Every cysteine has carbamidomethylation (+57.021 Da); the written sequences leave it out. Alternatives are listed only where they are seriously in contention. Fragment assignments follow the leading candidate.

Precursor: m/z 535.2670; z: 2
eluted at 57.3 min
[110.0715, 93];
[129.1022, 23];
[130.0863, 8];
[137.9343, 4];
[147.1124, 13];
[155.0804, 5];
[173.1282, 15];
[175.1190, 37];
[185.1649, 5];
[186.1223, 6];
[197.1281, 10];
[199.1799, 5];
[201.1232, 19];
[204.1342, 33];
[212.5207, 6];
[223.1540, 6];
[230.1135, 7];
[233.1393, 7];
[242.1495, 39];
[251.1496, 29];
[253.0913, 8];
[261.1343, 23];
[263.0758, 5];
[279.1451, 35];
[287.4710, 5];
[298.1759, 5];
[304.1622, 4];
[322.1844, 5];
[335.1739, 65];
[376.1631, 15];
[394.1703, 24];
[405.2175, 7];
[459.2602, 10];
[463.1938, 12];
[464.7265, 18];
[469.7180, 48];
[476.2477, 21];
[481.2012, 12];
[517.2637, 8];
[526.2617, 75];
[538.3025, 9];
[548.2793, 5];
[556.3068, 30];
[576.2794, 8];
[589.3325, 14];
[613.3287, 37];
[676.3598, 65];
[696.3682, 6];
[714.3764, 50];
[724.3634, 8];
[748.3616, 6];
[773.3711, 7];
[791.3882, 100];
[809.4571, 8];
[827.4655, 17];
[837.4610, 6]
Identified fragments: y1 +R at 175.1190 | y2 +E at 304.1622 | y4 +AT at 476.2477 | y5 +L at 589.3325 | y6 +S at 676.3598 | y7 +D at 791.3882 | y8(2+) +H at 464.7265 | b2 +(+27.99)-LH at 279.1451 | b3 +D at 394.1703 | b4 +S at 481.2012 | y4-NH3(2+) at 230.1135 | y7-H2O at 773.3711 | b2-H2O at 261.1343 | b3-H2O at 376.1631 | b4-H2O at 463.1938 | b5-H2O at 576.2794 | b7-H2O at 748.3616 | a2 at 251.1496 | p-H2O(2+) at 526.2617 | int SL-CO at 173.1282 | int SL at 201.1232 | int HD at 253.0913 | immonium H at 110.0715
Sequence: (+27.99)-LHDSLATER
Match probability: 0.90
Molecular formula: C44H72N14O17; Monoisotopic mass: 1068.5200 Da; Mass error: -0.5 ppm; Matched intensity: 56%; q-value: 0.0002; Protein match: Signal peptidase complex subunit 2 (Spcs2, Q9CYN2); Position in protein: 215-223; Observed mass: 1068.519 Da

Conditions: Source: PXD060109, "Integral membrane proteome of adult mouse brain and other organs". The sample comes from Mus musculus. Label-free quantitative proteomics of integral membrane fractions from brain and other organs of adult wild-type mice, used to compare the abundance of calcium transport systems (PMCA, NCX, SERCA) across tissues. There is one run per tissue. Protease for the digest: trypsin.